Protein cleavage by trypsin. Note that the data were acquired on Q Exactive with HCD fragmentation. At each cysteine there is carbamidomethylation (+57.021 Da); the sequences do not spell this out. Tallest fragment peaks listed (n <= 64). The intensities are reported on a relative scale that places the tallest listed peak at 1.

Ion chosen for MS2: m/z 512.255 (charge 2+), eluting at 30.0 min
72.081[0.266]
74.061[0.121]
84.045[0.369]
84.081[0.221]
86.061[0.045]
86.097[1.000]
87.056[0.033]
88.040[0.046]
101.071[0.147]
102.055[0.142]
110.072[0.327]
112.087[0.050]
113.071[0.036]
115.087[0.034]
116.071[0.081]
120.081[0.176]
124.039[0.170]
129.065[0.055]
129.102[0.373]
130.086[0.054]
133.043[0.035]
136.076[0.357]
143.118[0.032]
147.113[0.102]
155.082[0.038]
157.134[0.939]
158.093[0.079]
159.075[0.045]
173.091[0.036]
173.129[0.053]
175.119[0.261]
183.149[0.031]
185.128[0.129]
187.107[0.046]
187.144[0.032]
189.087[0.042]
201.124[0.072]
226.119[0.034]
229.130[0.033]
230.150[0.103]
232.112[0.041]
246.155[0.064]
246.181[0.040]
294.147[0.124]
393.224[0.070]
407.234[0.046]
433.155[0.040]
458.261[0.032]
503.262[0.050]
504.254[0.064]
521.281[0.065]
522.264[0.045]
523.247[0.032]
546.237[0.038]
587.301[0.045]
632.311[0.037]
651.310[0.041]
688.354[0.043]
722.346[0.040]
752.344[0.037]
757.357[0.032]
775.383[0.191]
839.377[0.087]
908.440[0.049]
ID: AISTEDLM[+15.9949]K, probability 0.99
Chemical formula: C42H74N10O17S
Theoretical neutral mass: 1022.4954 Da
Share of listed intensity explained: 58%
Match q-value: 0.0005
Precursor neutral mass: 1022.495 Da
Order not fixed by the main ion series: A1-I2
Annotation: {"74.061": "imm(T)", "84.045": "imm(E-H2O)", "84.081": "imm(K-NH3)", "86.097": "imm(L/I)", "88.040": "imm(D)", "102.055": "imm(E)", "129.102": "y1-H2O", "130.086": "y1-NH3", "147.113": "y1", "157.134": "a2", "185.128": "b2", "230.150": "y2-CH4SO", "294.147": "y2", "407.234": "y3", "433.155": "internal STED", "458.261": "y4-CH4SO", "504.254": "y4-H2O", "522.264": "y4", "587.301": "y5-CH4SO", "651.310": "y5", "688.354": "y6-CH4SO", "752.344": "y6", "775.383": "y7-CH4SO", "839.377": "y7"}